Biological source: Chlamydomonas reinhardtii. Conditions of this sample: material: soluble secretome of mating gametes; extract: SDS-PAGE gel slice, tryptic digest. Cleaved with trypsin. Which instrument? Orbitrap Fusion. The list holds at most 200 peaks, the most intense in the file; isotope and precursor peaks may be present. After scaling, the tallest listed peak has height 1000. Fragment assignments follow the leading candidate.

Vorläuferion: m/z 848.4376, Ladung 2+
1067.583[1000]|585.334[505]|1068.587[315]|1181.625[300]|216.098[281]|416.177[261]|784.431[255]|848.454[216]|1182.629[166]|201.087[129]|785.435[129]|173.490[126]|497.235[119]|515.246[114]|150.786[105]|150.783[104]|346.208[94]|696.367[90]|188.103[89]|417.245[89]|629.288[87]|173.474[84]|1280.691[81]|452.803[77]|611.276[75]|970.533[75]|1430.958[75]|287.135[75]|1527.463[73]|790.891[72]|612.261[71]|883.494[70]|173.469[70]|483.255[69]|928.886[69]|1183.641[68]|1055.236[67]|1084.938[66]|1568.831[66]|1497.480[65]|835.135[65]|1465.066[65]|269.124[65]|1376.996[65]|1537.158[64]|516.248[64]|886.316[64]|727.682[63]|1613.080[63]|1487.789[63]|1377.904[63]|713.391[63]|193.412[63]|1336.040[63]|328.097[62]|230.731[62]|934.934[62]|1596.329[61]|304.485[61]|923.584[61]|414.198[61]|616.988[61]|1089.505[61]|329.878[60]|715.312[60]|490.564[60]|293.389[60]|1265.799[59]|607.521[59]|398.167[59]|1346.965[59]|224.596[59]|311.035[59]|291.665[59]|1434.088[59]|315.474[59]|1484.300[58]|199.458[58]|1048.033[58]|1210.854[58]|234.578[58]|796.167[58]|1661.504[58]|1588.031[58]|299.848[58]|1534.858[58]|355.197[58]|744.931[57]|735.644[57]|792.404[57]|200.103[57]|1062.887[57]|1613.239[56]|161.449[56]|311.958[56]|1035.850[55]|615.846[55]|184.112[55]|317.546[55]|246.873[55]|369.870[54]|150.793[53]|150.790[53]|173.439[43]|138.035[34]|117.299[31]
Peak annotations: 346.208 (y4), 417.245 (y5 +A), 585.334 (y7 +PA), 713.391 (y8 +Q), 784.431 (y9 +A), 883.494 (y10 +V), 970.533 (y11 +S), 1067.583 (y12 +P), 1181.625 (y13 +N), 1280.691 (y14 +V), 216.098 (b2 +NT), 287.135 (b3 +A), 416.177 (b4 +E), 515.246 (b5 +V), 629.288 (b6 +N), 696.367 (y8-NH3), 269.124 (b3-H2O), 398.167 (b4-H2O), 497.235 (b5-H2O), 611.276 (b6-H2O), 612.261 (b6-NH3), 188.103 (a2), 200.103 (internal AQ), 201.087 (internal AE), 355.197 (internal PSVA), 414.198 (internal AEVN), 483.255 (internal PSVAQ), 516.248 (b5 iso1), 785.435 (y9 iso1), 1068.587 (y12 iso1), 1182.629 (y13 iso1), 1183.641 (y13 iso2)
Rank 1: NTAEVNPSVAQPAAAGAK
Confidence in the match: 99%
Modifications: none
Calculated monoisotopic mass: 1694.8588 Da
Precursor error: +1.1 ppm
Explained intensity: 51%
Bonds covered: 12 of 17
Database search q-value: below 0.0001